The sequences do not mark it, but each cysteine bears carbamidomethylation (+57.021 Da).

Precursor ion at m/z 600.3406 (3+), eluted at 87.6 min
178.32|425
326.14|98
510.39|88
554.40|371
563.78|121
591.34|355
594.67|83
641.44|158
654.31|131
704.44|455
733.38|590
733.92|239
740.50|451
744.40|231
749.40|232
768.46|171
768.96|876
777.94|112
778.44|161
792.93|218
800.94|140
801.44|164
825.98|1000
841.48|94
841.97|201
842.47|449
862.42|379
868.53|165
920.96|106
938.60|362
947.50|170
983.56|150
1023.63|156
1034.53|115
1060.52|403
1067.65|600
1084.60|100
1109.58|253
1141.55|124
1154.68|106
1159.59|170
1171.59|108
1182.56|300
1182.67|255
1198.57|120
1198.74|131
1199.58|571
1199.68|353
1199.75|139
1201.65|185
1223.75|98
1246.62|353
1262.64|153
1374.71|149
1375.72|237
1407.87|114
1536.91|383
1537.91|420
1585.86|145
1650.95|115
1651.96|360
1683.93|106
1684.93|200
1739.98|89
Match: VVIPKSVTPERIAENF
Estimated probability: 99%
Next best: none in contention
Modifications: none | Molecular formula: C82H135N21O24 | Calculated mass: 1797.9989 Da | Precursor error: +0.6 ppm | Cleavages seen: 13 of 15 | Species: Homo sapiens | Observed mass: 1798.000 Da | Residues the ladder does not order: T8-P9, I12-A13
Annotated peaks:
825.98  c15^2+
768.96  c14^2+
1067.65  c10
733.38  z6
704.44  c13^2+
740.50  c7
842.47  z15^2+
1537.91  c14 isotope
1060.52  z9
1536.91  c14
862.42  z7
554.40  c5
938.60  c9
1246.62  z11
1375.72  z12+1
749.40  y6
744.40  y13^2+
792.93  z14^2+
1684.93  z15+1
1159.59  z10
801.44  y14^2+ isotope
641.44  c6
1262.64  y11
1374.71  z12
1585.86  z14+1
800.94  y14^2+
1650.95  c15
1407.87  c13
1683.93  z15
1223.75  c11
594.67  precursor-17^3+

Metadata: The material is from Homo sapiens. Conditions of this sample: method: Orbitrap Fusion Lumos, chymotrypsin digest, EThcD. Digestion of the proteins employed chymotrypsin. Fragmentation | EThcD.